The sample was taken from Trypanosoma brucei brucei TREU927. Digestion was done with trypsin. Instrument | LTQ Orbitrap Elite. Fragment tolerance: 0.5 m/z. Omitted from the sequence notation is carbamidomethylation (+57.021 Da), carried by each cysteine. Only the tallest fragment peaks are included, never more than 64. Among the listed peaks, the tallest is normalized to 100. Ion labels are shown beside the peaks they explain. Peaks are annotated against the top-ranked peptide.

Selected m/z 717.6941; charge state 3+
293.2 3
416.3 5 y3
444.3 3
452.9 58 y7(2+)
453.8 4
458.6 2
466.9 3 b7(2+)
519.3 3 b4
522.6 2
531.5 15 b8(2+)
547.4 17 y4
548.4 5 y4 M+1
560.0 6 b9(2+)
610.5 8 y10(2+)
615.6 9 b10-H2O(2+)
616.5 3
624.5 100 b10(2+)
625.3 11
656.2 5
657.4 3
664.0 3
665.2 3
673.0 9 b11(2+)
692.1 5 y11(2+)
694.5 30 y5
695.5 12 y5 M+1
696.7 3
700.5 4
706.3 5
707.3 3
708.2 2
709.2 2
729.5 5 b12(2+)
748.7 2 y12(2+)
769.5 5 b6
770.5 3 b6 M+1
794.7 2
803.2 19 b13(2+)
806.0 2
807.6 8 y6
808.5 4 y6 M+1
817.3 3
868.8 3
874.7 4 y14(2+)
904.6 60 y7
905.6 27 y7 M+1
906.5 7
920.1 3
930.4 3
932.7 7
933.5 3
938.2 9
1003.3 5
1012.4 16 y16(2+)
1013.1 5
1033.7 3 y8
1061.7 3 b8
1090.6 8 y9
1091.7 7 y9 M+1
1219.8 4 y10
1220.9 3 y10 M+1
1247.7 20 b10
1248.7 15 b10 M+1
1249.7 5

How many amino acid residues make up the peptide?
A total of 17 residues.

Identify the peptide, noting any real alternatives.
KFQDHLYEGEPLFMQLR
Assignment confidence: 99%

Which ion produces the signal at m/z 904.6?
You are looking at y7 at m/z 904.6, which corresponds to the last 7 residues (PLFMQLR), charge 1+.